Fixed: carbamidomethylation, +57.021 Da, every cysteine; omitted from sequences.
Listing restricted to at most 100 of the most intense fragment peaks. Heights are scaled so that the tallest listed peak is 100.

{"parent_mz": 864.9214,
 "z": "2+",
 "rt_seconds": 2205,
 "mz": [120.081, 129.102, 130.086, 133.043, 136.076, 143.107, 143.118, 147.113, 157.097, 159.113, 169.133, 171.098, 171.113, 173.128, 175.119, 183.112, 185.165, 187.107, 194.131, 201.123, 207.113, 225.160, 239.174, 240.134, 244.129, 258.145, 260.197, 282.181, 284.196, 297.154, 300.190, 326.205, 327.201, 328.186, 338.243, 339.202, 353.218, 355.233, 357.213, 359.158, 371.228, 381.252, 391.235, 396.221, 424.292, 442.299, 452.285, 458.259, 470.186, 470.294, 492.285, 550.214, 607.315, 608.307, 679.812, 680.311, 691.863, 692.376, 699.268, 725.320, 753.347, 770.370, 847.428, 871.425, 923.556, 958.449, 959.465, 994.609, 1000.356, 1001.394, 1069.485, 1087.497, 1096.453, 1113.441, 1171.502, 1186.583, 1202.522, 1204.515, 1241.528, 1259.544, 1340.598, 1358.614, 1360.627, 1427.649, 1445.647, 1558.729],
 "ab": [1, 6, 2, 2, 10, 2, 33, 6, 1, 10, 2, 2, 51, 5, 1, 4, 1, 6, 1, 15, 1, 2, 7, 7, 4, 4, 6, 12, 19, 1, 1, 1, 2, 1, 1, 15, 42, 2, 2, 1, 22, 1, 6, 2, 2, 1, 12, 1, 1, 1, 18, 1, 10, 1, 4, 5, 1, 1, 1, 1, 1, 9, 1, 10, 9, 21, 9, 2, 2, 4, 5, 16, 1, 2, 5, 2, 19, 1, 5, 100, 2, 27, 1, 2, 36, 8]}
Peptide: AVLSVGDESTYDTMIK (high)
Calculated mass: 1727.8288 Da
Precursor mass error: -0.3 ppm
Intensity explained: 84%
Backbone bonds with an ion: 14 of 15
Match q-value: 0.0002
Annotation: y1-H2O at 129.102 | y1-NH3 at 130.086 | immonium Y at 136.076 | a2 at 143.118 | y1 at 147.113 | int(VG) at 157.097 | int(SV-CO) at 159.113 | b2 at 171.113 | int(LS-CO) at 173.128 | int(LS-H2O) at 183.112 | int(SV) at 187.107 | int(LS) at 201.123 | int(SVG) at 244.129 | y2 at 260.197 | int(VLS-H2O) at 282.181 | b3 at 284.196 | int(VLS) at 300.190 | b4-H2O at 353.218 | int(LSVG) at 357.213 | int(SVGD) at 359.158 | b4 at 371.228 | y3 at 391.235 | a5 at 442.299 | b5-H2O at 452.285 | b5 at 470.294 | y4 at 492.285 | y5 at 607.315 | y12 2+ at 679.812 | y12 2+ isotope at 680.311 | y6-NH3 at 753.347 | y6 at 770.370 | y7 at 871.425 | y8 at 958.449 | b10 at 959.465 | y9-H2O at 1069.485 | y9 at 1087.497 | y10 at 1202.522 | y11-H2O at 1241.528 | y11 at 1259.544 | y12-H2O at 1340.598 | y12 at 1358.614 | y13 at 1445.647 | y14 at 1558.729

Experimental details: Sample details: material: salivary glands (mature females); extract: soluble protein, trypsin digest. The protein sample was treated with trypsin for digestion. Instrument = Q Exactive Plus.